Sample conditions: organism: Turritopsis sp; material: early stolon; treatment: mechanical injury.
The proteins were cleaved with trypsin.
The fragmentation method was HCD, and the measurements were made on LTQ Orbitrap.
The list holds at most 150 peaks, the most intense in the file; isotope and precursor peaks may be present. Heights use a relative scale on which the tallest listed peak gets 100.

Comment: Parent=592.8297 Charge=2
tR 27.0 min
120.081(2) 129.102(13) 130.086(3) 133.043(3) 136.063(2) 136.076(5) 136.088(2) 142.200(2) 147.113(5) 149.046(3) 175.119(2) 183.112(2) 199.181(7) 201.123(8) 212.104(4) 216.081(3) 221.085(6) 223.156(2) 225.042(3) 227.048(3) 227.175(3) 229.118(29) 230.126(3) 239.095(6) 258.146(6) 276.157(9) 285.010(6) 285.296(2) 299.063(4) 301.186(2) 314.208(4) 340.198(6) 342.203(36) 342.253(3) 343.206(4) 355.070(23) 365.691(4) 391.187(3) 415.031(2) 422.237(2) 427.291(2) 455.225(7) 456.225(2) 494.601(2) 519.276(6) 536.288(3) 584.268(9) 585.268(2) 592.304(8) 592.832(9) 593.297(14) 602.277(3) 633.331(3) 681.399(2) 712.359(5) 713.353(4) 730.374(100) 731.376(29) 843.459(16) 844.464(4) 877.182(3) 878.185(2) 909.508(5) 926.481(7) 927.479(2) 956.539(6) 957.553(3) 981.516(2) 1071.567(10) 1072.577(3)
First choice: IDIIPNKDEK
Confidence: near certain, 99%
Mods: none | Chemical formula: C52H89N13O18 | Monoisotopic mass: 1183.6449 Da | Error: -0.0 ppm | Explained intensity: 73% | Order not fixed by the main ion series: none
Assigned peaks:
m/z 730.374: y6
m/z 342.203: b3
m/z 229.118: b2
m/z 731.376: y6+i
m/z 843.459: y7
m/z 129.102: y1-H2O
m/z 1071.567: y9
m/z 592.832: precursor(2+)
m/z 584.268: internal-PNKDE
m/z 276.157: y2
m/z 201.123: a2
m/z 199.181: internal-II-CO
m/z 455.225: internal-PNKD
m/z 258.146: y2-H2O
m/z 519.276: y4
m/z 956.539: y8
m/z 340.198: internal-PNK
m/z 147.113: y1
m/z 909.508: b8
m/z 712.359: y6-H2O
m/z 343.206: b3+i
m/z 365.691: y6(2+)
m/z 212.104: internal-PN
m/z 713.353: y6-NH3
m/z 844.464: y7+i
m/z 314.208: a3
m/z 391.187: y3
m/z 130.086: y1-NH3
m/z 1072.577: y9+i
m/z 227.175: internal-II
m/z 536.288: y9(2+)
m/z 633.331: y5
m/z 422.237: y7(2+)
m/z 585.268: internal-PNKDE+i
m/z 456.225: internal-PNKD+i